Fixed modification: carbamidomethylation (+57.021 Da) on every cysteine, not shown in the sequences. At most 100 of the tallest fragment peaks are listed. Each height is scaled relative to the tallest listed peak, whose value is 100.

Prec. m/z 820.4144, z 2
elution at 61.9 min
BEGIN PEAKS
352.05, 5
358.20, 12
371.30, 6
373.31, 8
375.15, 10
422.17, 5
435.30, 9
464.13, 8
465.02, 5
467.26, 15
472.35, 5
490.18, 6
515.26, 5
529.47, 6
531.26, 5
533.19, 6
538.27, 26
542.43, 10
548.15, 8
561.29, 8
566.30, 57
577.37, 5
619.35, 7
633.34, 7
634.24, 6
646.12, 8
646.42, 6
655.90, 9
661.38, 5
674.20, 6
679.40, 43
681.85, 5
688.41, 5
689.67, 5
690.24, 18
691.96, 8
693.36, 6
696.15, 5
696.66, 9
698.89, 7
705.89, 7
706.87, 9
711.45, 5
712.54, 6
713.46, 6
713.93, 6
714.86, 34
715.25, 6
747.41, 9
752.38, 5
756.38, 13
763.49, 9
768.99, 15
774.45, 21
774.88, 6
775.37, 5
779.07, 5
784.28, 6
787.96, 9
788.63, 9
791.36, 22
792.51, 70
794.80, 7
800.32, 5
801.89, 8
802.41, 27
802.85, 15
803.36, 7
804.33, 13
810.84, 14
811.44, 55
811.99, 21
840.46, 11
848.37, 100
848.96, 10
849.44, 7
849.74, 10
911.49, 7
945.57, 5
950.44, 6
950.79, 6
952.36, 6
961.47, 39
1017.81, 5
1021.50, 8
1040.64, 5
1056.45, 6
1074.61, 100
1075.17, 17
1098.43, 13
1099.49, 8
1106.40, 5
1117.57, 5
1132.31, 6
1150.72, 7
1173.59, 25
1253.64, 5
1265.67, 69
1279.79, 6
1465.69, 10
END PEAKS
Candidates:
1) LTDHVLLGTAEEADR - 0.99
Elemental formula: C69H114N20O26
Theoretical neutral mass: 1638.8213 Da
Protein: PDZ domain-containing protein (AB1Y20_005704, A0AB34J0D3)
Taxon: Prymnesium parvum
Neutral mass: 1638.814 Da
Stretches of unproven order: L1-D3, A13-D14
Peaks accounted for: 490.18 [y4] | 619.35 [y5] | 690.24 [y6] | 791.36 [y7] | 848.37 [y8] | 961.47 [y9] | 1074.61 [y10] | 1173.59 [y11] | 655.90 [y12^2+] | 467.26 [b4] | 566.30 [b5] | 679.40 [b6] | 792.51 [b7] | 1021.50 [b10] | 1150.72 [b11] | 1279.79 [b12] | 1465.69 [b14] | 1056.45 [y10-H2O] | 548.15 [b5-H2O] | 661.38 [b6-H2O] | 774.45 [b7-H2O] | 538.27 [a5] | 811.44 [precursor-H2O^2+]

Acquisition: The sample derives from Prymnesium parvum. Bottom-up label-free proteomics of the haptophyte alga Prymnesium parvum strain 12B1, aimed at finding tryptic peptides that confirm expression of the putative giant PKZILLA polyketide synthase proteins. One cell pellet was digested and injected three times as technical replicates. Recorded for this sample: strain: 12B1; material: lyophilized cell pellet; extract: tryptic peptides (urea/SDS lysate). Proteolysis was carried out with trypsin. Instrument used: Orbitrap Fusion. Fragmentation used: CID. Expect fragment mass errors of up to 0.5 m/z.